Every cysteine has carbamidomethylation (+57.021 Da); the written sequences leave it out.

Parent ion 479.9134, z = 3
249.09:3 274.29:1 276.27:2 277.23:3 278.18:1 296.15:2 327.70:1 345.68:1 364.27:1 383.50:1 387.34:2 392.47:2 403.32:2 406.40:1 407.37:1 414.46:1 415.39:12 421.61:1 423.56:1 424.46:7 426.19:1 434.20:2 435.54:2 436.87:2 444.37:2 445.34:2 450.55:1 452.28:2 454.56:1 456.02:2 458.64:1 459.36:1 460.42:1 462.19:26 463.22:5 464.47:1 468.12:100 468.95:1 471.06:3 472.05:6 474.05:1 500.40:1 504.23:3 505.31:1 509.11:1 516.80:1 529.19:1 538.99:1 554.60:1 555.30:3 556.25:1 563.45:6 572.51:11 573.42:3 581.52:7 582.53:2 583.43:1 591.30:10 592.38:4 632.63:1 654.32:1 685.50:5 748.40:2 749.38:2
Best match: YLSPDATVSTEVR
Conf.: 0.90
Modified residues: none | Matched intensity: 58% | Backbone bonds with an ion: 4 of 12 | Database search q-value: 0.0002 | Protein match: Adipocyte enhancer-binding protein 1 (AEBP1, Q8IUX7) | Position in protein: 733-745 | Observed mass: 1436.718 Da
Explained peaks:
249.09 a(2)
277.23 b(2)
415.39 b(8)-H2O++
424.46 b(8)++
468.12 b(9)++
504.23 y(4)
505.31 y(4) isotope
572.51 y(11)-H2O++
581.52 y(11)++
591.30 y(5)
592.38 y(5) isotope
748.40 b(7)

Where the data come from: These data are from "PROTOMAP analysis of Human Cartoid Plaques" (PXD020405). The specimen is from Homo sapiens. Experimental condition: material: carotid atherosclerotic plaque tissue; clinical group: carotid atherosclerosis; method: SDS-PAGE in-gel tryptic digest, label-free LC-MS/MS; fraction: gel band 2. The protease used was trypsin. MS2 fragmentation method: CID. Fragment m/z values are accurate only to about 0.5.